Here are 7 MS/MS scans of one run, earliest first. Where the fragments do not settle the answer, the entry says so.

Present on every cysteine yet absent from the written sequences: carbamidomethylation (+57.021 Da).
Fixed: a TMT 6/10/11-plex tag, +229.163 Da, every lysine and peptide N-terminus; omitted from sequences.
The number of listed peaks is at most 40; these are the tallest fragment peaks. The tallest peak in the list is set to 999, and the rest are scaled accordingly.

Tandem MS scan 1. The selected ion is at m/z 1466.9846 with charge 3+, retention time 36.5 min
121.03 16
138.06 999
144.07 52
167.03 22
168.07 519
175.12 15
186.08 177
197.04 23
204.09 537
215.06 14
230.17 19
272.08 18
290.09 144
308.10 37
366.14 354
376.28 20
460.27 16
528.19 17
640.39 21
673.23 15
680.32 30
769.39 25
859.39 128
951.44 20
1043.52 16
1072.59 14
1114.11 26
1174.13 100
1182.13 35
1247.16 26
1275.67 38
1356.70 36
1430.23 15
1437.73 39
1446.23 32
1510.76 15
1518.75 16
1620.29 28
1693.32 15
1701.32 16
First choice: no peptide assigned

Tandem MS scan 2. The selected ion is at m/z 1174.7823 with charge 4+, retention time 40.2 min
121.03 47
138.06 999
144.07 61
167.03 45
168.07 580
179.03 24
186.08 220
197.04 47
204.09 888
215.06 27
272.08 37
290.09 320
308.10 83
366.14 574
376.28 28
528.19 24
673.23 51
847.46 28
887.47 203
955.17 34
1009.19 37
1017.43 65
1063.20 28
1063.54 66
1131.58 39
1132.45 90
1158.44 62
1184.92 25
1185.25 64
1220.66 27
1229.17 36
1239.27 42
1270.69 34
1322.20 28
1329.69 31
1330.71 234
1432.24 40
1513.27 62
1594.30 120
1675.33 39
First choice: unknown

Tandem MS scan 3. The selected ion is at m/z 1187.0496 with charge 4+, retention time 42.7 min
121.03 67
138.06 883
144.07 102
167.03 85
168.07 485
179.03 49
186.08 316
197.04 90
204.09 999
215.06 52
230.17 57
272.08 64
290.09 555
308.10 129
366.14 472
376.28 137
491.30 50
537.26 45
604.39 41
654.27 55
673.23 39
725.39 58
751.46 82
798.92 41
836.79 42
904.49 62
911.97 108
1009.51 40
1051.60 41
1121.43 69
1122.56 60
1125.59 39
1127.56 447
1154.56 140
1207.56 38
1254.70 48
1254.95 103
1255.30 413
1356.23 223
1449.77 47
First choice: ELHHLQEQNVSNVFLDK, glycosylated (about 2237 Da of glycan, composition uncertain)
Probability correct: 0.90
What each peak is:
121.03 67 (unknown)
138.06 883 (ox HexNAc fragment)
144.07 102 (ox HexNAc fragment)
167.03 85 (unknown)
168.07 485 (ox HexNAc-2H2O)
179.03 49 (unknown)
186.08 316 (ox HexNAc-H2O)
197.04 90 (unknown)
204.09 999 (ox HexNAc)
215.06 52 (unknown)
230.17 57 (tag ion)
272.08 64 (unknown)
290.09 555 (ox NeuGc-H2O)
308.10 129 (ox NeuGc)
366.14 472 (ox HexHexNAc)
376.28 137 (y_1)
491.30 50 (y_2)
537.26 45 (unknown)
604.39 41 (y_3)
654.27 55 (unknown)
673.23 39 (unknown)
725.39 58 (unknown)
751.46 82 (y_4)
798.92 41 (unknown)
836.79 42 (Y0+++)
904.49 62 (Y1+++)
911.97 108 (unknown)
1009.51 40 (unknown)
1051.60 41 (y_7)
1121.43 69 (unknown)
1122.56 60 (unknown)
1125.59 39 (unknown)
1127.56 447 (unknown)
1154.56 140 (unknown)
1207.56 38 (unknown)
1254.70 48 (unknown)
1254.95 103 (unknown)
1255.30 413 (unknown)
1356.23 223 (Y1++)
1449.77 47 (unknown)

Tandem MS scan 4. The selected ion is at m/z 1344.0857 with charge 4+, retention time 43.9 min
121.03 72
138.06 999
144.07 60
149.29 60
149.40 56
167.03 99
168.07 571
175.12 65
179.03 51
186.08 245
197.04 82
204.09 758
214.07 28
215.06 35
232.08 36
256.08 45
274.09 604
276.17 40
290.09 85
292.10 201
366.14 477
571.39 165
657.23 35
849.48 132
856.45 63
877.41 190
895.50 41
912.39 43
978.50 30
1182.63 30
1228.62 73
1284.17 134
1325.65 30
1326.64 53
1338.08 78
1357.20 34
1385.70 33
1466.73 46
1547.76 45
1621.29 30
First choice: no confident match

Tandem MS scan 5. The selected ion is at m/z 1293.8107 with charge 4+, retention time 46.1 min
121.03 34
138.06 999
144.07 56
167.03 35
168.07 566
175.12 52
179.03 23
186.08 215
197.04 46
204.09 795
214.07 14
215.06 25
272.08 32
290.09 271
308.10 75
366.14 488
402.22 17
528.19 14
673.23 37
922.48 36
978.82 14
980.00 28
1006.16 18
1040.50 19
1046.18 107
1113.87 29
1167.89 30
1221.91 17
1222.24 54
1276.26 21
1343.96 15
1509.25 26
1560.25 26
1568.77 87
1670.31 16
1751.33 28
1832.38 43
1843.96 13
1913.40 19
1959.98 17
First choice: no reliable match

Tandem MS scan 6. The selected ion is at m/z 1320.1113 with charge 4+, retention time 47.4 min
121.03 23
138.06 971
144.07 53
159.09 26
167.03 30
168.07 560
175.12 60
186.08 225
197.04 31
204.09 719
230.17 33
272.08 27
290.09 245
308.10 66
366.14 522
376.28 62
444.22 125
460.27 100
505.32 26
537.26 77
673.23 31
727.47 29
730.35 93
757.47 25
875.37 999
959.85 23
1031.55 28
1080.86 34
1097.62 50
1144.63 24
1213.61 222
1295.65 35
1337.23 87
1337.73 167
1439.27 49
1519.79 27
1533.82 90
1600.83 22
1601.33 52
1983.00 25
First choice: unidentified

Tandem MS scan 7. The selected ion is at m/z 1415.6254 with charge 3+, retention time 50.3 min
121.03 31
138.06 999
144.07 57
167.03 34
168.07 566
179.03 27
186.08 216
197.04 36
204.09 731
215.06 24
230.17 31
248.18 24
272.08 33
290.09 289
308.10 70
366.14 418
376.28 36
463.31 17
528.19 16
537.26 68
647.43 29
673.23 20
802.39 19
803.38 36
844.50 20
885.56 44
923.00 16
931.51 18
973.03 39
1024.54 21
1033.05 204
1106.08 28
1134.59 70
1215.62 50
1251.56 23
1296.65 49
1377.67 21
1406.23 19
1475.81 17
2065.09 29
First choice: no confident match

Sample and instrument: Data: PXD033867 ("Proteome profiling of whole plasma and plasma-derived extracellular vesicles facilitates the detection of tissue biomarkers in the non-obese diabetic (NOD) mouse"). The biological source of the sample is Mus musculus. Plasma from pre-diabetic NOD mice (a type 1 diabetes model) was profiled as whole depleted plasma and as plasma-derived extracellular vesicle fractions. The aim was to test whether parallel analysis increases proteome depth and helps find tissue-enriched proteins. Sample conditions: strain: NOD; fraction: HiRIEF fraction 01. Peptides were generated by digestion with trypsin. Spectra were recorded on Q Exactive HF using HCD fragmentation.